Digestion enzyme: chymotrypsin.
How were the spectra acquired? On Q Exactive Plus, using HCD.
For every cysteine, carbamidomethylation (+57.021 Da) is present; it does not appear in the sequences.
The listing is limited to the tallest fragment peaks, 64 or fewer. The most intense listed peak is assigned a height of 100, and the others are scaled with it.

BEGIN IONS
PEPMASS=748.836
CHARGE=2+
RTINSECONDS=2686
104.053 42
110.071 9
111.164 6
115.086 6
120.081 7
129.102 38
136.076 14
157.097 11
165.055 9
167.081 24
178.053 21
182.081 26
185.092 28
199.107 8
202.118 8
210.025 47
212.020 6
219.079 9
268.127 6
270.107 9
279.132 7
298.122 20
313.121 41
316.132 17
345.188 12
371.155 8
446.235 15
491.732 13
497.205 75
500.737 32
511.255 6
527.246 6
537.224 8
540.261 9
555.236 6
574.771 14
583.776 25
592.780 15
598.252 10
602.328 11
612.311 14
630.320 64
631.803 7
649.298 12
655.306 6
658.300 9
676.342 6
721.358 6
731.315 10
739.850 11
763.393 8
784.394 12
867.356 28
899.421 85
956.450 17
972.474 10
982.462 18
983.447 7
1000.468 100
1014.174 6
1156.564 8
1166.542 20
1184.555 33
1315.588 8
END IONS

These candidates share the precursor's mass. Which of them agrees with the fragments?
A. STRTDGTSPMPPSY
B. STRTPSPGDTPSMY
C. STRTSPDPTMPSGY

Best fit: B

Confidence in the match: firm, 99%
Peak annotations:
182.081  y1
313.121  y2
497.205  y4
598.252  y5
867.356  y8
345.188  b3
446.235  b4
630.320  b6
784.394  b8
899.421  b9
1000.468  b10
500.737  b10²⁺
1184.555  b12
592.780  b12²⁺
1315.588  b13
658.300  b13²⁺
612.311  b6-H2O
982.462  b10-H2O
983.447  b10-NH3
491.732  b10-H2O²⁺
540.261  b11-H2O²⁺
1166.542  b12-H2O
583.776  b12-H2O²⁺
649.298  b13-H2O²⁺
602.328  a6
972.474  a10
1156.564  a12
157.097  int(PS-CO)
167.081  int(PS-H2O)
185.092  int(PS)
199.107  int(TP)
219.079  int(SM)
270.107  int(PGD)
298.122  int(PSM-H2O)
316.132  int(PSM)
371.155  int(PGDT)
555.236  int(PSPGDT)
104.053  imm(M)
136.076  imm(Y)